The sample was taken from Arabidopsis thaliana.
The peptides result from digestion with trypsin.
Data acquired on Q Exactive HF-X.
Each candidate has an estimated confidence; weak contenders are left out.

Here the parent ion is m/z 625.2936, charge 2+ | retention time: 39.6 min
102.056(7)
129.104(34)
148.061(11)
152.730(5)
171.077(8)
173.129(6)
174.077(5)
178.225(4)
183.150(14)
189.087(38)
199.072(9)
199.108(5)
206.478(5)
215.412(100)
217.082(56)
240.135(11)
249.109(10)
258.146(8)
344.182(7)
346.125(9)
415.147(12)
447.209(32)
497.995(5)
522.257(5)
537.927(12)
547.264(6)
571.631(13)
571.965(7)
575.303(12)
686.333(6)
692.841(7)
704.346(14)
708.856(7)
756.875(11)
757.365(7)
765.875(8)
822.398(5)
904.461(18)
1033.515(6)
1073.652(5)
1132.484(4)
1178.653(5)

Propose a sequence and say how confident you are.
SEESIEKPTTE
Reliability: 99%

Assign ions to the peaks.
ion	m/z
b2	217.082
a2	189.087
y4	447.209
y8	904.461
y6	704.346
y5	575.303
b4-H2O	415.147
y1	148.061
internal EK-H2O	240.135
y2	249.109
b2-H2O	199.072
b3	346.125
internal EK	258.146
E immonium	102.056
y6-H2O	686.333
y9	1033.515
internal PT	199.108

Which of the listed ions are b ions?
b2 and b3.

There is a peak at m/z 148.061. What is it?
The identity of the m/z 148.061 peak is y1: the last residue (E), charge 1+.

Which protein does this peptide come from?
(thale cress) hypothetical protein (AT9943_LOCUS7317, A0A7G2EBX1), residues 830 to 840 (shared; other genes: 2).

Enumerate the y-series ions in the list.
y1, y2, y4, y5, y6, y8 and y9.